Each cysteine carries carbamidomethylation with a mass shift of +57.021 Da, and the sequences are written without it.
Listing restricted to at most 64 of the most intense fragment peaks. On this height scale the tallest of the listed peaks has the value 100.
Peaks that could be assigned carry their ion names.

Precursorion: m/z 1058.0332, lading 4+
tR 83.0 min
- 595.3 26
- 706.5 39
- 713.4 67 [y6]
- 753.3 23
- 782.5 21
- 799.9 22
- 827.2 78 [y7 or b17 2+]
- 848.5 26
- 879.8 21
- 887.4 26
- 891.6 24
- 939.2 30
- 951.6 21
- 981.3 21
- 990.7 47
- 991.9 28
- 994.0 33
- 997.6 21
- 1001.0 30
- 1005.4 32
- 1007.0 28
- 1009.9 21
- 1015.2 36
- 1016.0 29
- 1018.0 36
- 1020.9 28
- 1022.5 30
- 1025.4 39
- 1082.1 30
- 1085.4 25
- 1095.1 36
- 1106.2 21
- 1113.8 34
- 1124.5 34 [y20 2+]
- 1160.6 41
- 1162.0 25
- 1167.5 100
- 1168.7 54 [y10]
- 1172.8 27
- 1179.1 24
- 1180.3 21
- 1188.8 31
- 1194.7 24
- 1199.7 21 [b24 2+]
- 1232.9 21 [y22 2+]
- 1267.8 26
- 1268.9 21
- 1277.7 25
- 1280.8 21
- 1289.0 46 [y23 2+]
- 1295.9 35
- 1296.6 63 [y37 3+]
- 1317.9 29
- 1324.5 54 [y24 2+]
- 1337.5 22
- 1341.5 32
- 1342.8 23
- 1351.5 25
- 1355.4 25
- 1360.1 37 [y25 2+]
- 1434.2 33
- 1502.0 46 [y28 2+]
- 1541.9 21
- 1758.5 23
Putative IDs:
1) DLIADSNPMVVANAVAALSEISESHPN(deam)SNLLDLNPQNINK 0.40
2) DLIADSNPMVVANAVAALSEISESHPNSN(deam)LLDLNPQNINK 0.35
3) other 0.25
The site of the modification is ambiguous.
Measured neutral mass: 4228.104 Da

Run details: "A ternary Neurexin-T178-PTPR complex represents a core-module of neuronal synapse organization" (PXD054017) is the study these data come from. Species in the dataset: Mus musculus and Rattus norvegicus. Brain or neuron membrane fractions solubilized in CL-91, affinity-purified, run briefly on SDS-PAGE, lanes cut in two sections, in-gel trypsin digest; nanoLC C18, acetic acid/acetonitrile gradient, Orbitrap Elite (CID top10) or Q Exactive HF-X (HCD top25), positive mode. Experimental condition: material: brain membrane fraction; treatment: affinity purification with anti-GBRG2; method: Orbitrap Elite, CID top10. Protein cleavage by trypsin. The fragment scans are low resolution (about ±0.5 m/z).